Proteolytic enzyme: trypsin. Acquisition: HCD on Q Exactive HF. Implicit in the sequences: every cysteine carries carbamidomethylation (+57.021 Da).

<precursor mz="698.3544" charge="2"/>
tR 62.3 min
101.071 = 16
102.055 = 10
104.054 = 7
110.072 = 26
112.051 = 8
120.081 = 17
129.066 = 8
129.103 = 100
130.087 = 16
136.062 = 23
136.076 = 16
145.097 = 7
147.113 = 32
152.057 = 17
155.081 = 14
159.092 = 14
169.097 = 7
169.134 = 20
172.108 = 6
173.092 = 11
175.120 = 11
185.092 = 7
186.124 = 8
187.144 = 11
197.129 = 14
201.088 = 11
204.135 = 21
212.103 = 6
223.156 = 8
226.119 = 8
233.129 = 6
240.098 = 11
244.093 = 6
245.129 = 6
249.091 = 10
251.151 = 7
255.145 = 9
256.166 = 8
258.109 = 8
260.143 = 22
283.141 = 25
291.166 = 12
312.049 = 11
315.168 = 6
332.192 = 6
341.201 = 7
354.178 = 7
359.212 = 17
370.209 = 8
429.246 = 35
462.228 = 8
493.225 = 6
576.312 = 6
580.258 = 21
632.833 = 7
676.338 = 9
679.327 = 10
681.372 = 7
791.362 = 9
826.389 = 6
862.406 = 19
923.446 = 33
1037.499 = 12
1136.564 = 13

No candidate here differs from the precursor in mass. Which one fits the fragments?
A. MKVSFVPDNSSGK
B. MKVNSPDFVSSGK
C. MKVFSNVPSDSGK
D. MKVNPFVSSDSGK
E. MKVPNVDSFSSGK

It is D, MKVNPFVSSDSGK.

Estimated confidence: secure
Fragment ions: y1 at 147.11; y2 at 204.14; y3 at 291.17; y5 at 493.23; y6 at 580.26; y7 at 679.33; y8 at 826.39; y9 at 923.45; y9^2+ at 462.23; y10 at 1037.50; y11 at 1136.56; y12^2+ at 632.83; b2 at 260.14; b3 at 359.21; y1-18 at 129.10; y1-17 at 130.09; y2-18 at 186.12; b3-18 at 341.20; imm M at 104.05; imm F at 120.08